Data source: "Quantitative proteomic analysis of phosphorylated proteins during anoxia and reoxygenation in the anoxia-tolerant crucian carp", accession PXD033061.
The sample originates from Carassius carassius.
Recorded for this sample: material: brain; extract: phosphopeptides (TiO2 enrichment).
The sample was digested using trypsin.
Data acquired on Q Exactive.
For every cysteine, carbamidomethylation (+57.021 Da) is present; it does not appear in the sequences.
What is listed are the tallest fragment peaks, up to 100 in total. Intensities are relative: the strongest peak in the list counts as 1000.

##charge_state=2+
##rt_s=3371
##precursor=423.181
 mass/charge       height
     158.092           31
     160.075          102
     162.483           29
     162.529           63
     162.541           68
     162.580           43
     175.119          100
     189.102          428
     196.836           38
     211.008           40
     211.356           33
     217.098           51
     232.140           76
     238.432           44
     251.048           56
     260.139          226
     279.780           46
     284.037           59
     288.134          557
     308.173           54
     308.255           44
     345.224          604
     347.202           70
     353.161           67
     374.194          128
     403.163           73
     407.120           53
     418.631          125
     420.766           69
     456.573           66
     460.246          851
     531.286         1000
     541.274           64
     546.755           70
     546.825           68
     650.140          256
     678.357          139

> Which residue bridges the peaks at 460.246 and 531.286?
The two peaks differ by 71.040; this matches alanine (A), residue mass 71.037.

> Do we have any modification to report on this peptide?
Yes, the peptide has phosphorylation on S1.

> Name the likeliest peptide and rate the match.
S(ph)FADIGR
Confidence: very strong

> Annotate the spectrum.
531.286 -> y5, 460.246 -> y4, 345.224 -> y3, 288.134 -> b3-H3PO4, 678.357 -> y6, 374.194 -> precursor-H3PO4²⁺, 175.119 -> y1, 232.140 -> y2, 403.163 -> b4-H3PO4, 217.098 -> b2-H3PO4, 158.092 -> y1-NH3

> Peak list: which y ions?
y1, y2, y3, y4, y5 and y6.